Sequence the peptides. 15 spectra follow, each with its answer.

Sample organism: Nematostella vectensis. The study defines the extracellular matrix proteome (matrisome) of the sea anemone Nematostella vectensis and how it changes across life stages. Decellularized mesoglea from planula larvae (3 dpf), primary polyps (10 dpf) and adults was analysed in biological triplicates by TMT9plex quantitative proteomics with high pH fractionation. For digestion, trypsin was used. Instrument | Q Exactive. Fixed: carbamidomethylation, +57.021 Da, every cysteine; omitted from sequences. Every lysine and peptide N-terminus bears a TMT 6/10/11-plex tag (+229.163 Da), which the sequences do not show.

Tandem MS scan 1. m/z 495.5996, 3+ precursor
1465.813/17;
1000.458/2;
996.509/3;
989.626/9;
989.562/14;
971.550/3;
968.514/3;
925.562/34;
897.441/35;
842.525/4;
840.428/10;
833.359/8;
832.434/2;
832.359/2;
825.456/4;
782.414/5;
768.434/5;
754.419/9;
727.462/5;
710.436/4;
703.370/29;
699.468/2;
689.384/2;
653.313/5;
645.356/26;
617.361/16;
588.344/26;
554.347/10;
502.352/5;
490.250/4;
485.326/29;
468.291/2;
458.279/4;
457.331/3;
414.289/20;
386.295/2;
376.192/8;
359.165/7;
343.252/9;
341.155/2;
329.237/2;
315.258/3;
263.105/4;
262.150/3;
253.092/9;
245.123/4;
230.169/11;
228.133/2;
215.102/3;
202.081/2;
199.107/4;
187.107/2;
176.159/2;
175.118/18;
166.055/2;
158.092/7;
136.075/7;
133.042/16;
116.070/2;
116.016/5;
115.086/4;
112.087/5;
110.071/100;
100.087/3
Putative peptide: LAACHDVINSR
ID confidence: almost certain, 99%
Modified residues: only the fixed ones | Backbone bonds with an ion: 10 of 10 | From protein: Uncharacterized protein (NEMVEDRAFT_v1g221185, A7T238)
Labelled peaks: [(175.118, "y_1"), (262.150, "y_2"), (376.192, "y_3"), (588.344, "y_5"), (703.370, "y_6"), (840.428, "y_7"), (1000.458, "y_8"), (343.252, "b_1"), (414.289, "b_2"), (485.326, "b_3"), (645.356, "b_4"), (782.414, "b_5"), (897.441, "b_6"), (996.509, "b_7"), (158.092, "y_1-NH3"), (245.123, "y_2-NH3"), (359.165, "y_3-NH3"), (315.258, "a_1"), (386.295, "a_2"), (457.331, "a_3"), (617.361, "a_4"), (754.419, "a_5"), (968.514, "a_7"), (187.107, "DV-CO internal"), (202.081, "NS internal"), (215.102, "DV internal"), (228.133, "IN internal"), (253.092, "HD internal"), (110.071, "imm(H)"), (112.087, "imm(R-NH3)"), (133.042, "imm(C(cam))"), (230.169, "whole tag")]

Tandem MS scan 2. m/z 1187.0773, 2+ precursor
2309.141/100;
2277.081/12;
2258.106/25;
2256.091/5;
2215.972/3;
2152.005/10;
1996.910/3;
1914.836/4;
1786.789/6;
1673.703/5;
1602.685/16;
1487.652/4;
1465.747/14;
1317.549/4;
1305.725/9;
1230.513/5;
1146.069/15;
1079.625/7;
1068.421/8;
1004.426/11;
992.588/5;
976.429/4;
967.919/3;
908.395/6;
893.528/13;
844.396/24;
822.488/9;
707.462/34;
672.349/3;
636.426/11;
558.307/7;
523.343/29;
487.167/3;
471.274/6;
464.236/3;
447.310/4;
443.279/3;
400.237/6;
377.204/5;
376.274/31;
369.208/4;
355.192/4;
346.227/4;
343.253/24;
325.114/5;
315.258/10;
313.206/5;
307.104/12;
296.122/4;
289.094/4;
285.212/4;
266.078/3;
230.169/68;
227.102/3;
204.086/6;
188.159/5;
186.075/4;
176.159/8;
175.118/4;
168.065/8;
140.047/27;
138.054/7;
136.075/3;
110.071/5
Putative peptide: M(+15.99)SASGGGDCPESVADAIFK
ID confidence: almost certain, 99%
Modified residues: oxidation on M1 | Backbone bonds with an ion: 12 of 18 | From protein: VWFA domain-containing protein (NEMVEDRAFT_v1g98739, A7RZA7)
Labelled peaks: [(376.274, "y_1"), (523.343, "y_2"), (636.426, "y_3"), (707.462, "y_4"), (822.488, "y_5"), (893.528, "y_6"), (992.588, "y_7"), (1079.625, "y_8"), (1305.725, "y_10"), (1465.747, "y_11"), (377.204, "b_1"), (464.236, "b_2"), (908.395, "b_8"), (1068.421, "b_9"), (400.237, "b_2-CH4SO"), (471.274, "b_3-CH4SO"), (558.307, "b_4-CH4SO"), (672.349, "b_6-CH4SO"), (844.396, "b_8-CH4SO"), (1004.426, "b_9-CH4SO"), (1230.513, "b_11-CH4SO"), (1317.549, "b_12-CH4SO"), (1487.652, "b_14-CH4SO"), (1602.685, "b_15-CH4SO"), (230.169, "whole tag")]

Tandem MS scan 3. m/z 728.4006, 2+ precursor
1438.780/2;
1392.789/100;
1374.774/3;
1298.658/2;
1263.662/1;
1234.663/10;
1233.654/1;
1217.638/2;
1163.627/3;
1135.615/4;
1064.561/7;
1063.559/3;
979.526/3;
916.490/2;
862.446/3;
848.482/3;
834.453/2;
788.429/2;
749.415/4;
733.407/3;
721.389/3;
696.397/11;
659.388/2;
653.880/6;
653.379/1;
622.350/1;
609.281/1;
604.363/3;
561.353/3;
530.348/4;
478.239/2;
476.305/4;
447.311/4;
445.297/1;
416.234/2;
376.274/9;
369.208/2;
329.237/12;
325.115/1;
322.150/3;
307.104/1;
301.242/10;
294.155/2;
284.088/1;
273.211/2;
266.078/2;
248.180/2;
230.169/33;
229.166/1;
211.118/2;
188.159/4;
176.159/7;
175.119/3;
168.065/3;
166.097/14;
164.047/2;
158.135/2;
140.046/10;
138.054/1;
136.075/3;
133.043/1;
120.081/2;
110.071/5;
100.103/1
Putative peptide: VFQEEM(+15.99)AK
ID confidence: highly likely, 90%
Modified residues: oxidation on M6 | Backbone bonds with an ion: 7 of 7 | From protein: Microtubule-actin cross-linking factor 1 (NEMVEDRAFT_v1g189121, A7SF35)
Labelled peaks: [(376.274, "y_1"), (447.311, "y_2"), (329.237, "b_1"), (476.305, "b_2"), (604.363, "b_3"), (733.407, "b_4"), (862.446, "b_5"), (530.348, "y_3-CH4SO"), (659.388, "y_4-CH4SO"), (788.429, "y_5-CH4SO"), (916.490, "y_6-CH4SO"), (1063.559, "y_7-CH4SO"), (301.242, "a_1"), (834.453, "a_5"), (696.397, "precursor-CH4SO^2+"), (120.081, "imm(F)"), (230.169, "whole tag")]

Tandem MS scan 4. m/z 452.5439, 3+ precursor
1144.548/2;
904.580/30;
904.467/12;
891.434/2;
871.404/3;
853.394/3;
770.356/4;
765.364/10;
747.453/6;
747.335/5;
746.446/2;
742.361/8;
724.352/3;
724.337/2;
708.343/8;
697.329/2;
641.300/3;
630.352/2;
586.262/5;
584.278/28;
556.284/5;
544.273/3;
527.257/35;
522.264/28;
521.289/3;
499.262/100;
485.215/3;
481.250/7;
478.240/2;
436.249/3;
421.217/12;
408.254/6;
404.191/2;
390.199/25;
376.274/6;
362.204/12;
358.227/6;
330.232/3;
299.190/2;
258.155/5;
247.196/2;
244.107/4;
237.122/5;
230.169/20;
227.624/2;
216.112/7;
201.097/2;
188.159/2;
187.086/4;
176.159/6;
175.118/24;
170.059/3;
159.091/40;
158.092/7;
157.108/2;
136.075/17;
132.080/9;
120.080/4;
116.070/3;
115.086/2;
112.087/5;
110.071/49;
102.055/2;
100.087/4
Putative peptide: CHGWTYM(+15.99)R
ID confidence: almost certain, 99%
Modified residues: oxidation on M7 | Backbone bonds with an ion: 6 of 7 | From protein: Pyruvate dehydrogenase E1 component subunit alpha (NEMVEDRAFT_v1g233533, A7SRY1)
Labelled peaks: [(175.118, "y_1"), (485.215, "y_3"), (586.262, "y_4"), (390.199, "b_1"), (527.257, "b_2"), (584.278, "b_3"), (770.356, "b_4"), (871.404, "b_5"), (157.108, "y_1-H2O"), (158.092, "y_1-NH3"), (258.155, "y_2-CH4SO"), (421.217, "y_3-CH4SO"), (522.264, "y_4-CH4SO"), (708.343, "y_5-CH4SO"), (765.364, "y_6-CH4SO"), (853.394, "b_5-H2O"), (362.204, "a_1"), (499.262, "a_2"), (556.284, "a_3"), (742.361, "a_4"), (216.112, "GW-CO internal"), (244.107, "GW internal"), (110.071, "imm(H)"), (112.087, "imm(R-NH3)"), (136.075, "imm(Y)"), (159.091, "imm(W)"), (230.169, "whole tag")]

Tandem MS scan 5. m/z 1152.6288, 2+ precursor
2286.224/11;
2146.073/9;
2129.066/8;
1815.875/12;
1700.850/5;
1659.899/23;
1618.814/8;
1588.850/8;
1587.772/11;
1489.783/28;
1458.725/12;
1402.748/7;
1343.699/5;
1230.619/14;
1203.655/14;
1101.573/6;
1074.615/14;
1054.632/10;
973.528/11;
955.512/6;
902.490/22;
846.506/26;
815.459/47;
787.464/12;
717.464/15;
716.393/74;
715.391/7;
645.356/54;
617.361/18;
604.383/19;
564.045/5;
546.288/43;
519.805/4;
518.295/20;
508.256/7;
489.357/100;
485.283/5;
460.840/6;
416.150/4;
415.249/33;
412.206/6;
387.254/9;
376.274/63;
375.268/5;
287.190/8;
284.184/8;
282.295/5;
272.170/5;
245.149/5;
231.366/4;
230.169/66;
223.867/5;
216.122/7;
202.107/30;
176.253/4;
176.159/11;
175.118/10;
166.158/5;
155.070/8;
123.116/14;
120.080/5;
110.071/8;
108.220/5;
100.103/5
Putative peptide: GQMVAVSAQELDELDLK
ID confidence: almost certain, 99%
Modified residues: only the fixed ones | Backbone bonds with an ion: 16 of 16 | From protein: Uncharacterized protein (NEMVEDRAFT_v1g233305, A7SK16)
Labelled peaks: [(376.274, "y_1"), (489.357, "y_2"), (604.383, "y_3"), (717.464, "y_4"), (846.506, "y_5"), (1074.615, "y_7"), (1203.655, "y_8"), (1402.748, "y_10"), (1489.783, "y_11"), (1588.850, "y_12"), (1659.899, "y_13"), (287.190, "b_1"), (415.249, "b_2"), (546.288, "b_3"), (645.356, "b_4"), (716.393, "b_5"), (815.459, "b_6"), (902.490, "b_7"), (973.528, "b_8"), (1101.573, "b_9"), (1230.619, "b_10"), (1343.699, "b_11"), (1458.725, "b_12"), (1587.772, "b_13"), (1700.850, "b_14"), (1815.875, "b_15"), (955.512, "b_8-H2O"), (387.254, "a_2"), (518.295, "a_3"), (617.361, "a_4"), (787.464, "a_6"), (230.169, "whole tag")]

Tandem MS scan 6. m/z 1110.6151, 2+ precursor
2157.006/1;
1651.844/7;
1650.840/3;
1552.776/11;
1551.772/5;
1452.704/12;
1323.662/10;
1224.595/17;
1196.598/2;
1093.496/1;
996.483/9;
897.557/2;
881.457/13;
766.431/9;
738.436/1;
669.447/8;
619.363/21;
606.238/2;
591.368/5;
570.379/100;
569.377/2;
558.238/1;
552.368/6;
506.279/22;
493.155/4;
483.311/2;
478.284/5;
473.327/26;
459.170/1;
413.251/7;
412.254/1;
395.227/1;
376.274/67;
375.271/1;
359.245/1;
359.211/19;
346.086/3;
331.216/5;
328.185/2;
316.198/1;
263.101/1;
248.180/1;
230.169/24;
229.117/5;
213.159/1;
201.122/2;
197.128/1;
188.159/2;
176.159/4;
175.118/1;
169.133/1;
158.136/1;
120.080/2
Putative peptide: EFIFDDDLVEVVPPK
ID confidence: almost certain, 99%
Modified residues: only the fixed ones | Backbone bonds with an ion: 13 of 14 | From protein: 5'-AMP-activated protein kinase subunit beta-1 (NEMVEDRAFT_v1g192874, A7SRX9)
Labelled peaks: [(376.274, "y_1"), (473.327, "y_2"), (570.379, "y_3"), (669.447, "y_4"), (897.557, "y_6"), (359.211, "b_1"), (506.279, "b_2"), (619.363, "b_3"), (766.431, "b_4"), (881.457, "b_5"), (996.483, "b_6"), (1224.595, "b_8"), (1323.662, "b_9"), (1452.704, "b_10"), (1551.772, "b_11"), (1650.840, "b_12"), (359.245, "y_1-NH3"), (552.368, "y_3-H2O"), (1093.496, "b_7-H2O"), (331.216, "a_1"), (478.284, "a_2"), (591.368, "a_3"), (738.436, "a_4"), (1196.598, "a_8"), (169.133, "VP-CO internal"), (197.128, "VP internal"), (201.122, "DL-CO internal"), (213.159, "LV internal"), (229.117, "DL internal"), (263.101, "FD internal"), (328.185, "DLV internal"), (346.086, "DDD internal"), (459.170, "DDDL internal"), (493.155, "FDDD internal"), (120.080, "imm(F)"), (230.169, "whole tag")]

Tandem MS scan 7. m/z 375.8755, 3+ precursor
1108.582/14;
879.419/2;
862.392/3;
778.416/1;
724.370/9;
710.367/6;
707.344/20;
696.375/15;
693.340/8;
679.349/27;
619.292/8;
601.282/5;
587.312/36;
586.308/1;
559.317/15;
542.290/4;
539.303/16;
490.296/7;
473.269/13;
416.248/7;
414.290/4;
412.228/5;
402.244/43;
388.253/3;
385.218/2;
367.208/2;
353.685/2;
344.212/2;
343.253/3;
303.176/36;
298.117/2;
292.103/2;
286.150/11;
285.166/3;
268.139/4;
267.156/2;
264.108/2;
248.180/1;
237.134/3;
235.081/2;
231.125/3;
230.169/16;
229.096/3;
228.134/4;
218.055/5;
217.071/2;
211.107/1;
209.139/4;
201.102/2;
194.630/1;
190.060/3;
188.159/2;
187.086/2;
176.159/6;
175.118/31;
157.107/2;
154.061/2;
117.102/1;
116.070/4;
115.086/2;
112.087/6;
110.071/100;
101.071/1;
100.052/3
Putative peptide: WGNHVQR
ID confidence: almost certain, 99%
Modified residues: only the fixed ones | Backbone bonds with an ion: 6 of 6 | From protein: Vesicle-fusing ATPase (NEMVEDRAFT_v1g171134, A7SJ74)
Labelled peaks: [(175.118, "y_1"), (303.176, "y_2"), (402.244, "y_3"), (539.303, "y_4"), (710.367, "y_6"), (416.248, "b_1"), (473.269, "b_2"), (587.312, "b_3"), (724.370, "b_4"), (157.107, "y_1-H2O"), (285.166, "y_2-H2O"), (286.150, "y_2-NH3"), (385.218, "y_3-NH3"), (693.340, "y_6-NH3"), (707.344, "b_4-NH3"), (353.685, "b_4-H2O^2+"), (388.253, "a_1"), (559.317, "a_3"), (696.375, "a_4"), (209.139, "HV-CO internal"), (228.134, "VQ internal"), (237.134, "HV internal"), (101.071, "imm(Q)"), (110.071, "imm(H)"), (112.087, "imm(R-NH3)"), (230.169, "whole tag")]

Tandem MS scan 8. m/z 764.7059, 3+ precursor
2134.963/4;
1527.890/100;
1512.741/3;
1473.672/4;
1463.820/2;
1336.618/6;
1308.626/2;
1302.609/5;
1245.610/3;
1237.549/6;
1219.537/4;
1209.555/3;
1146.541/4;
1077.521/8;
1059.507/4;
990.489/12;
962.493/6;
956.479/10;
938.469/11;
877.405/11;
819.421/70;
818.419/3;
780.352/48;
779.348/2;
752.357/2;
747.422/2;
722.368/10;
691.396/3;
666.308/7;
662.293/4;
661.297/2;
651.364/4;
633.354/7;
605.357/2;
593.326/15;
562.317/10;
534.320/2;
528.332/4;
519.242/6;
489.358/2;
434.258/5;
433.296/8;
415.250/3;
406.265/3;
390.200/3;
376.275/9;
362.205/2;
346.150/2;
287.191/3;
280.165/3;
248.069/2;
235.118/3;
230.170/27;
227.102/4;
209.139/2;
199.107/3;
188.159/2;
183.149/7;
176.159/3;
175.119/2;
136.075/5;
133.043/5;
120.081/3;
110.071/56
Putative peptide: CEFNPISCVHPECGK
ID confidence: almost certain, 99%
Modified residues: only the fixed ones | Backbone bonds with an ion: 14 of 14 | From protein: Uncharacterized protein (NEMVEDRAFT_v1g112390, A7SBN4)
Labelled peaks: [(376.275, "y_1"), (433.296, "y_2"), (593.326, "y_3"), (722.368, "y_4"), (819.421, "y_5"), (956.479, "y_6"), (1302.609, "y_9"), (1512.741, "y_11"), (390.200, "b_1"), (519.242, "b_2"), (666.308, "b_3"), (780.352, "b_4"), (877.405, "b_5"), (990.489, "b_6"), (1077.521, "b_7"), (1237.549, "b_8"), (1336.618, "b_9"), (1473.672, "b_10"), (938.469, "y_6-H2O"), (1059.507, "b_7-H2O"), (1219.537, "b_8-H2O"), (362.205, "a_1"), (752.357, "a_4"), (962.493, "a_6"), (1209.555, "a_8"), (1308.626, "a_9"), (199.107, "PE-CO internal"), (227.102, "PE internal"), (235.118, "HP internal"), (248.069, "SC internal"), (110.071, "imm(H)"), (120.081, "imm(F)"), (133.043, "imm(C(cam))"), (230.170, "whole tag")]

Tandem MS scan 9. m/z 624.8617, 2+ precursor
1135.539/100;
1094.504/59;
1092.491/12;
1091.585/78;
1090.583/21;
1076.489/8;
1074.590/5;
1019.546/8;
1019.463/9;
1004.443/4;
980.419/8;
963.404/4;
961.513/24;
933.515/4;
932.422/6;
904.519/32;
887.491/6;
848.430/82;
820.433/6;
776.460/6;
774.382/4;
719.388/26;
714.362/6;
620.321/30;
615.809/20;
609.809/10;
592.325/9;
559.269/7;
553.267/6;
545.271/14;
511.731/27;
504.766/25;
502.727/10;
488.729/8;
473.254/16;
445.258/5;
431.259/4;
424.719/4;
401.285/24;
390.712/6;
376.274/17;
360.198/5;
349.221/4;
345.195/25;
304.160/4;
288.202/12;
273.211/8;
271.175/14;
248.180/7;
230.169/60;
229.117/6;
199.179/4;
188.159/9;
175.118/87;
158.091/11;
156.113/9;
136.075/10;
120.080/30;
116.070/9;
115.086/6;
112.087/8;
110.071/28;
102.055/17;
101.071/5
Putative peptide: DQFVEIIR
ID confidence: almost certain, 99%
Modified residues: only the fixed ones | Backbone bonds with an ion: 7 of 7
Labelled peaks: [(175.118, "y_1"), (288.202, "y_2"), (401.285, "y_3"), (776.460, "y_6"), (904.519, "y_7"), (345.195, "b_1"), (473.254, "b_2"), (620.321, "b_3"), (719.388, "b_4"), (848.430, "b_5"), (961.513, "b_6"), (1074.590, "b_7"), (158.091, "y_1-NH3"), (271.175, "y_2-NH3"), (887.491, "y_7-NH3"), (445.258, "a_2"), (592.325, "a_3"), (820.433, "a_5"), (933.515, "a_6"), (101.071, "imm(Q)"), (102.055, "imm(E)"), (112.087, "imm(R-NH3)"), (120.080, "imm(F)"), (230.169, "whole tag")]

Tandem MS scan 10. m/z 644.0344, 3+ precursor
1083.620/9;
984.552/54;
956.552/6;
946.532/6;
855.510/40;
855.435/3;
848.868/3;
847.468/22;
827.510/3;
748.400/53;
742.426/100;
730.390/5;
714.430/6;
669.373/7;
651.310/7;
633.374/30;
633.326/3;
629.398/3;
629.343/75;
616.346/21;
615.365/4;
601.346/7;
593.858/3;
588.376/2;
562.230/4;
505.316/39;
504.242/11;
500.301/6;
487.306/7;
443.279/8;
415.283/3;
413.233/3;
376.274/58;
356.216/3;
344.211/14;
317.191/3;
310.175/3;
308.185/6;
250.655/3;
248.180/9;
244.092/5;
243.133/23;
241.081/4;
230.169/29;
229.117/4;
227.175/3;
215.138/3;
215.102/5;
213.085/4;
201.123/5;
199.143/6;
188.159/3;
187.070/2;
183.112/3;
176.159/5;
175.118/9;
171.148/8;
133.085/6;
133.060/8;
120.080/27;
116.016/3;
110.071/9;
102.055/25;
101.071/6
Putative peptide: NVGEILEVVDQEK
ID confidence: almost certain, 99%
Modified residues: only the fixed ones | Backbone bonds with an ion: 12 of 12 | From protein: MIF4G domain-containing protein (NEMVEDRAFT_v1g242776, A7S4D1)
Labelled peaks: [(376.274, "y_1"), (505.316, "y_2"), (633.374, "y_3"), (317.191, "y_3^2+"), (748.400, "y_4"), (847.468, "y_5"), (946.532, "y_6"), (344.211, "b_1"), (443.279, "b_2"), (500.301, "b_3"), (629.343, "b_4"), (742.426, "b_5"), (855.510, "b_6"), (984.552, "b_7"), (1083.620, "b_8"), (487.306, "y_2-H2O"), (615.365, "y_3-H2O"), (616.346, "y_3-NH3"), (308.185, "y_3-H2O^2+"), (730.390, "y_4-H2O"), (415.283, "a_2"), (601.346, "a_4"), (714.430, "a_5"), (827.510, "a_6"), (956.552, "a_7"), (171.148, "VV-CO internal"), (187.070, "GE internal"), (199.143, "VV internal"), (201.123, "EV-CO internal"), (215.102, "VD internal"), (215.138, "EI-CO internal"), (227.175, "IL internal"), (229.117, "EV internal"), (243.133, "EI internal"), (244.092, "DQ internal"), (356.216, "EIL internal"), (101.071, "imm(Q)"), (102.055, "imm(E)"), (230.169, "whole tag")]

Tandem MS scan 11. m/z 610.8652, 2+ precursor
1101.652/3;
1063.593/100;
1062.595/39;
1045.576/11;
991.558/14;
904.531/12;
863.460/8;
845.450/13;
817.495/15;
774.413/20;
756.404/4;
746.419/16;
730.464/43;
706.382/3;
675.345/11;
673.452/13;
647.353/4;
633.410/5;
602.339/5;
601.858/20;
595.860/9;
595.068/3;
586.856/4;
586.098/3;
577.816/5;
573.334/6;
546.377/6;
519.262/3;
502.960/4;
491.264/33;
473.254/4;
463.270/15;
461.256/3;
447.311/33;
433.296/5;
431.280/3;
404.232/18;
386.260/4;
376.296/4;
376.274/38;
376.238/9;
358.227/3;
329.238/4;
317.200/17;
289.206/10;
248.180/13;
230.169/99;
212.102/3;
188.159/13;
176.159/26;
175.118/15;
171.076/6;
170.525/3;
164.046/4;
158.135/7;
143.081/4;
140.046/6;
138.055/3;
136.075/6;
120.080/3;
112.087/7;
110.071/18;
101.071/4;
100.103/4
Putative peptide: SSSPSVAK
ID confidence: almost certain, 99%
Modified residues: only the fixed ones | Backbone bonds with an ion: 7 of 7 | From protein: Rap-GAP domain-containing protein (NEMVEDRAFT_v1g88469, A7RP36)
Labelled peaks: [(376.274, "y_1"), (447.311, "y_2"), (546.377, "y_3"), (633.410, "y_4"), (730.464, "y_5"), (817.495, "y_6"), (904.531, "y_7"), (317.200, "b_1"), (404.232, "b_2"), (491.264, "b_3"), (675.345, "b_5"), (774.413, "b_6"), (845.450, "b_7"), (473.254, "b_3-H2O"), (756.404, "b_6-H2O"), (289.206, "a_1"), (376.238, "a_2"), (463.270, "a_3"), (647.353, "a_5"), (746.419, "a_6"), (601.858, "precursor-H2O^2+"), (230.169, "whole tag")]

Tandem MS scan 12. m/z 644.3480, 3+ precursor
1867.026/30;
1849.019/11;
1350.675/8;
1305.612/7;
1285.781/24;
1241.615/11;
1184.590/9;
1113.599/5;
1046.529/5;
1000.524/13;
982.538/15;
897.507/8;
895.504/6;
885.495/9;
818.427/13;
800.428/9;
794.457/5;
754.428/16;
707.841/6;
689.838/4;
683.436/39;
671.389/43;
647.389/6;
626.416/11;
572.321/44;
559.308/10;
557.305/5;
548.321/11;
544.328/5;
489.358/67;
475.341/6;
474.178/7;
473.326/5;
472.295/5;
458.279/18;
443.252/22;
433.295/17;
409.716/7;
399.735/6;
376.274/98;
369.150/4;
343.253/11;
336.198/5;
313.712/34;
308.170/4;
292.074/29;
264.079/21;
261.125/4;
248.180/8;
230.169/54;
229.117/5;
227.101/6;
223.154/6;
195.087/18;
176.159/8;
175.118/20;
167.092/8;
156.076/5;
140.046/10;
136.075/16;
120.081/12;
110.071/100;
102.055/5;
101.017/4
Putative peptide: LDNVM(+15.99)LDSDGHIK
ID confidence: almost certain, 99%
Modified residues: oxidation on M5 | Backbone bonds with an ion: 12 of 12 | From protein: protein kinase C (NEMVEDRAFT_v1g93932, A7RUL8)
Labelled peaks: [(376.274, "y_1"), (489.358, "y_2"), (626.416, "y_3"), (313.712, "y_3^2+"), (683.436, "y_4"), (399.735, "y_5^2+"), (885.495, "y_6"), (443.252, "y_6^2+"), (1000.524, "y_7"), (1113.599, "y_8"), (557.305, "y_8^2+"), (343.253, "b_1"), (458.279, "b_2"), (572.321, "b_3"), (671.389, "b_4"), (818.427, "b_5"), (1046.529, "b_7"), (1305.612, "b_10"), (754.428, "b_5-CH4SO"), (982.538, "b_7-CH4SO"), (1184.590, "b_9-CH4SO"), (1241.615, "b_10-CH4SO"), (544.328, "a_3"), (167.092, "GH-CO internal"), (195.087, "GH internal"), (229.117, "LD internal"), (261.125, "M(+15.99)L internal"), (308.170, "GHI internal"), (110.071, "imm(H)"), (230.169, "whole tag")]

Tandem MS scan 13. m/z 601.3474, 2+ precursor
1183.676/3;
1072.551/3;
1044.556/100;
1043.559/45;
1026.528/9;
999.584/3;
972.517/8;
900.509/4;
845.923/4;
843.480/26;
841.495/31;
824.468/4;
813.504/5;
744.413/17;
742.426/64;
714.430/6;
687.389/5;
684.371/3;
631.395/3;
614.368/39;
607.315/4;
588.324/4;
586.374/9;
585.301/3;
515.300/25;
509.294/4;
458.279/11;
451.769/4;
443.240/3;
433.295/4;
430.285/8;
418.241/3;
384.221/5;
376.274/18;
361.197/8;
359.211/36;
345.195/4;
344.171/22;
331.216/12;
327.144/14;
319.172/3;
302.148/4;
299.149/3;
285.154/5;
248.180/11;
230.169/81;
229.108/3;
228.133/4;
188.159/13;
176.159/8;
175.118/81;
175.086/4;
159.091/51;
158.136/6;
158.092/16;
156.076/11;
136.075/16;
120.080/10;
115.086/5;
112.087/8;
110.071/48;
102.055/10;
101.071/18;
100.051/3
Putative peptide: EVGVQVWR
ID confidence: almost certain, 99%
Modified residues: only the fixed ones | Backbone bonds with an ion: 7 of 7
Labelled peaks: [(175.118, "y_1"), (361.197, "y_2"), (588.324, "y_4"), (687.389, "y_5"), (744.413, "y_6"), (843.480, "y_7"), (359.211, "b_1"), (458.279, "b_2"), (515.300, "b_3"), (614.368, "b_4"), (742.426, "b_5"), (841.495, "b_6"), (158.092, "y_1-NH3"), (344.171, "y_2-NH3"), (443.240, "y_3-NH3"), (824.468, "b_6-NH3"), (331.216, "a_1"), (430.285, "a_2"), (586.374, "a_4"), (714.430, "a_5"), (813.504, "a_6"), (228.133, "VQ internal"), (285.154, "GVQ internal"), (384.221, "VGVQ internal"), (101.071, "imm(Q)"), (102.055, "imm(E)"), (112.087, "imm(R-NH3)"), (159.091, "imm(W)"), (230.169, "whole tag")]

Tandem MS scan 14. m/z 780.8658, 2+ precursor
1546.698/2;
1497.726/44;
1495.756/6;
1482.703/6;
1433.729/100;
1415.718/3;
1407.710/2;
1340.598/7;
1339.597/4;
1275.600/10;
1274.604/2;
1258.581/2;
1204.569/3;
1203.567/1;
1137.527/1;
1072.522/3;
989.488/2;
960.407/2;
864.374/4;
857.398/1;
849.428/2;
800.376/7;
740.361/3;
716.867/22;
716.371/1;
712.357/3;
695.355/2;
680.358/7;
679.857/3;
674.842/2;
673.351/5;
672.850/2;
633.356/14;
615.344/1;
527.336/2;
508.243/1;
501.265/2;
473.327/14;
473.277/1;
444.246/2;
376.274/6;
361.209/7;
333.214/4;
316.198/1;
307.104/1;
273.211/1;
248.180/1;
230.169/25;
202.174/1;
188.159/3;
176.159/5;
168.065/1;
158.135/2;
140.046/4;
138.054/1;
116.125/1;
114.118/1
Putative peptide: MM(+15.99)GM(+15.99)TDCPK
ID confidence: highly likely, 90%
Modified residues: oxidation on M2 and oxidation on M4 | Backbone bonds with an ion: 6 of 8 | From protein: Kazal-like domain-containing protein (NEMVEDRAFT_v1g215469, A7SPL6)
Labelled peaks: [(376.274, "y_1"), (473.327, "y_2"), (633.356, "y_3"), (849.428, "y_5"), (361.209, "b_1"), (508.243, "b_2"), (615.344, "y_3-H2O"), (989.488, "y_7-CH4SO"), (444.246, "b_2-CH4SO"), (501.265, "b_3-CH4SO"), (864.374, "b_6-CH4SO"), (333.214, "a_1"), (230.169, "whole tag")]

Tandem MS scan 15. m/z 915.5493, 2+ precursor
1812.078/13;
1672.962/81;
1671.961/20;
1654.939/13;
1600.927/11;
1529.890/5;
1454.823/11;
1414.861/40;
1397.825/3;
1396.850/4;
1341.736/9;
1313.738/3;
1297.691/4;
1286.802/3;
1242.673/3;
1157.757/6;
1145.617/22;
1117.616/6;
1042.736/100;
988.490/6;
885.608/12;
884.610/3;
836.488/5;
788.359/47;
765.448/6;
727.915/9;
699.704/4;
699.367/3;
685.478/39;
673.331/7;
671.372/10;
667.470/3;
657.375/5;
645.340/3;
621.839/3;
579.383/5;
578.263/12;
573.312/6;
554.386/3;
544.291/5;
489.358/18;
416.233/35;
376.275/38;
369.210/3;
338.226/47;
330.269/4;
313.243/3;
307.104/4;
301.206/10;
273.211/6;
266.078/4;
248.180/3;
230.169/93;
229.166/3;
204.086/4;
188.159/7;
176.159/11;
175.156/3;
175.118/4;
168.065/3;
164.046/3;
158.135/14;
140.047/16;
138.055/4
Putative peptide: ADQEDKPVLK
ID confidence: almost certain, 99%
Modified residues: only the fixed ones | Backbone bonds with an ion: 9 of 9 | From protein: Sodium/potassium-transporting ATPase subunit alpha (NEMVEDRAFT_v1g186331, A7S6M1)
Labelled peaks: [(376.275, "y_1"), (489.358, "y_2"), (685.478, "y_4"), (1042.736, "y_5"), (1157.757, "y_6"), (579.383, "y_6^2+"), (1286.802, "y_7"), (1414.861, "y_8"), (1529.890, "y_9"), (765.448, "y_9^2+"), (301.206, "b_1"), (416.233, "b_2"), (544.291, "b_3"), (673.331, "b_4"), (788.359, "b_5"), (1145.617, "b_6"), (573.312, "b_6^2+"), (1242.673, "b_7"), (621.839, "b_7^2+"), (1341.736, "b_8"), (671.372, "b_8^2+"), (1454.823, "b_9"), (727.915, "b_9^2+"), (667.470, "y_4-H2O"), (1396.850, "y_8-H2O"), (1397.825, "y_8-NH3"), (273.211, "a_1"), (645.340, "a_4"), (1117.616, "a_6"), (1313.738, "a_8"), (554.386, "KPV internal"), (230.169, "whole tag")]